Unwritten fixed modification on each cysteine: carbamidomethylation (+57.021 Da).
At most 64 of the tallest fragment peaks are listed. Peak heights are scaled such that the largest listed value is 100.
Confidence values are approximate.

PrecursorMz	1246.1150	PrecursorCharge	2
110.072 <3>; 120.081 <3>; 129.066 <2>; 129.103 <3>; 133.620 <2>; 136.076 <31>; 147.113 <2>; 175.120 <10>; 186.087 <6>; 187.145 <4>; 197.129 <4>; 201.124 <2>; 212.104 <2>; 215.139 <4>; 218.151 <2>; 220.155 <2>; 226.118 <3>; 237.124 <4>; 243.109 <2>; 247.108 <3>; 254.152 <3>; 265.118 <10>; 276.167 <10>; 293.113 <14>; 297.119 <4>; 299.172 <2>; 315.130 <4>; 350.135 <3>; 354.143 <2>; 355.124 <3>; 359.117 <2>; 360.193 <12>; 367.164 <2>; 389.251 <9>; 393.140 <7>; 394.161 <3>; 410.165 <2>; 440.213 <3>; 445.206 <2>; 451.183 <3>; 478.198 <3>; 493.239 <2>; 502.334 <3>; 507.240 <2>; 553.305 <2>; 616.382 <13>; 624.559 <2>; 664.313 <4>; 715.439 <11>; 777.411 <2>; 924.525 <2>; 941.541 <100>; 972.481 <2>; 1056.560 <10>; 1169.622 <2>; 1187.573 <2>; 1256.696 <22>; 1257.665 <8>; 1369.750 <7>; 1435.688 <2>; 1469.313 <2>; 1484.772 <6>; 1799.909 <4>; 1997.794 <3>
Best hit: ITYEGQGEEDISLDPEVNLITR (99%)
Chemical formula: C107H171N27O41 | Theoretical neutral mass: 2490.2126 Da | Error: +1.2 ppm | Matched intensity: 79% | Organism: Neurospora crassa | Residues the ladder does not order: I1-T2, Y3-E4, G5-Q6, G7-E9, S12-L13, P15-E16
Assigned peaks: 175.120 y1 | 276.167 y2 | 389.251 y3 | 502.334 y4 | 616.382 y5 | 715.439 y6 | 941.541 y8 | 1056.560 y9 | 1256.696 y11 | 1369.750 y12 | 1484.772 y13 | 1799.909 y16 | 215.139 b2 | 507.240 b4 | 924.525 y8-NH3 | 197.129 b2-H2O | 360.193 b3-H2O | 187.145 a2 | 186.087 GQ internal | 201.124 IS internal | 237.124 TY-CO internal | 243.109 GQG internal | 247.108 TY-H2O internal | 265.118 TY internal | 293.113 YE internal | 297.119 EGQ-H2O internal | 315.130 EGQ internal | 350.135 YEG internal | 394.161 TYE internal | 440.213 PEVN internal | 451.183 TYEG internal | 136.076 imm Y

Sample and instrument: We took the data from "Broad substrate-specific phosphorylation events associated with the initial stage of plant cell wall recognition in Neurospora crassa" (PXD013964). Origin (species): Neurospora crassa. Conditions of this sample: strain: FGSC 2489; genotype: wild type; medium: Vogel's salts, pre-grown on 2% sucrose; treatment: D-galacturonic acid + L-rhamnose; dose: 1 mM each; time: 2 minute. Cleavage enzyme: trypsin. Note that the instrument was Q Exactive.